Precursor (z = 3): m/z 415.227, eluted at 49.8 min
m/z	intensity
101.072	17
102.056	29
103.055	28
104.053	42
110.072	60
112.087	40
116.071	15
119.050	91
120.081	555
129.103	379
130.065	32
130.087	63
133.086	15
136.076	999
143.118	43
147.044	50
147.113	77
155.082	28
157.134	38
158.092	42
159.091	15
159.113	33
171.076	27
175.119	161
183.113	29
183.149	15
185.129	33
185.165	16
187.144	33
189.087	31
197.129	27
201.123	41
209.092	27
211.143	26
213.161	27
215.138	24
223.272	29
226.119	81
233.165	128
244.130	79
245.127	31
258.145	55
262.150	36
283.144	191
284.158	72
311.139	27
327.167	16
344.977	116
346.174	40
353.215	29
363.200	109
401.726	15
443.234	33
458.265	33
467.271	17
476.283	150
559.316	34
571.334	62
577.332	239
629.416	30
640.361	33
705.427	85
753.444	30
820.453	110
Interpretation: YFLDKTLTSR, confident
Mods: none | Elemental formula: C57H90N14O17 | Backbone bonds with an ion: 8 of 9 | Protein: Branched-chain alpha-ketoacid dehydrogenase kinase (BCKDK, O14874) | Taxon: Homo sapiens | Measured neutral mass: 1242.659 Da | Stretches of unproven order: Y1-F2
Fragment annotation:
101.072	17	unknown
102.056	29	unknown
103.055	28	unknown
104.053	42	unknown
110.072	60	unknown
112.087	40	imm. R-NH3
116.071	15	unknown
119.050	91	unknown
120.081	555	imm. F
129.103	379	unknown
130.065	32	unknown
130.087	63	unknown
133.086	15	unknown
136.076	999	imm. Y
143.118	43	unknown
147.044	50	unknown
147.113	77	unknown
155.082	28	unknown
157.134	38	unknown
158.092	42	y1-NH3
159.091	15	unknown
159.113	33	unknown
171.076	27	int(TS-H2O)
175.119	161	y1
183.113	29	unknown
183.149	15	unknown
185.129	33	unknown
185.165	16	unknown
187.144	33	int(TL-CO)
189.087	31	int(TS)
197.129	27	int(TL-H2O)
201.123	41	unknown
209.092	27	unknown
211.143	26	unknown
213.161	27	unknown
215.138	24	int(TL)
223.272	29	unknown
226.119	81	unknown
233.165	128	unknown
244.130	79	int(DK)
245.127	31	y2-NH3
258.145	55	unknown
262.150	36	y2
283.144	191	a2
284.158	72	unknown
311.139	27	b2
327.167	16	unknown
344.977	116	unknown
346.174	40	y3-NH3
353.215	29	y6++
363.200	109	y3
401.726	15	y7-H2O++
443.234	33	unknown
458.265	33	int(LDKT)
467.271	17	y8++
476.283	150	y4
559.316	34	y5-H2O
571.334	62	unknown
577.332	239	y5
629.416	30	unknown
640.361	33	unknown
705.427	85	y6
753.444	30	unknown
820.453	110	y7

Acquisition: Sample origin: Homo sapiens. The proteins were cleaved with trypsin. The fragments were produced by HCD.